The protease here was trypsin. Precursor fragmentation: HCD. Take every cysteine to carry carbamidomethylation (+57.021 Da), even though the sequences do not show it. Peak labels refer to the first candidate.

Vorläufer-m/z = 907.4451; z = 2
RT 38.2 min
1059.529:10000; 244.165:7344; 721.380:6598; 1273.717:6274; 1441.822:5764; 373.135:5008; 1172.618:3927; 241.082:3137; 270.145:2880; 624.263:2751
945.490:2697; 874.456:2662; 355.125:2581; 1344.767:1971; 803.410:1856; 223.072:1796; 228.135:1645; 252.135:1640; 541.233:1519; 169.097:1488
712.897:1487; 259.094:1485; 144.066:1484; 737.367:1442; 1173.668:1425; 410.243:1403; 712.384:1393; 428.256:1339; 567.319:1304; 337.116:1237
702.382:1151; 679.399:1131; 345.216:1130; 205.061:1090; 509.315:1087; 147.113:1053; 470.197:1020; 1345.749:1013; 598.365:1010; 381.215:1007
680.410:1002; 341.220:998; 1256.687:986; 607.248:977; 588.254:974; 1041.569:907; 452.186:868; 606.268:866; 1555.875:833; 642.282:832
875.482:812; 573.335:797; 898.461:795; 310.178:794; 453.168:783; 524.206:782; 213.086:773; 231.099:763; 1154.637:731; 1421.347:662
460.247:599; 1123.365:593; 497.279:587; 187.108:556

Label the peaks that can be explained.
144.07 -> a1, 147.11 -> y1, 169.10 -> int. PA, 228.14 -> int. IN, 231.10 -> a2, 241.08 -> b2-18, 244.17 -> y2, 252.14 -> int. PAT-18, 259.09 -> b2, 270.15 -> int. PAT, 345.22 -> y3, 355.13 -> b3-18, 373.14 -> b3, 452.19 -> b4-18, 453.17 -> b4-17, 460.25 -> y4, 470.20 -> b4, 524.21 -> b5-17, 541.23 -> b5, 573.34 -> y5, 624.26 -> b6-18, 642.28 -> b6, 712.38 -> y14-18^2+, 721.38 -> y14^2+, 803.41 -> y7, 874.46 -> y8, 945.49 -> y9, 1059.53 -> y10, 1172.62 -> y11

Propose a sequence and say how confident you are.
(ac)-ESNPATINAATELDTPK, 99%

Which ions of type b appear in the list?
b2, b3, b4, b5 and b6.

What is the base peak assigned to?
m/z 1059.529 is y10: the last 10 residues (NAATELDTPK), charge 1+.

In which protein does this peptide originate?
Tenascin (TNC, P24821), residues 973 to 989.

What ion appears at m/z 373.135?
Assignment for m/z 373.135: b3, i.e. the first 3 residues (ESN), charge 1+.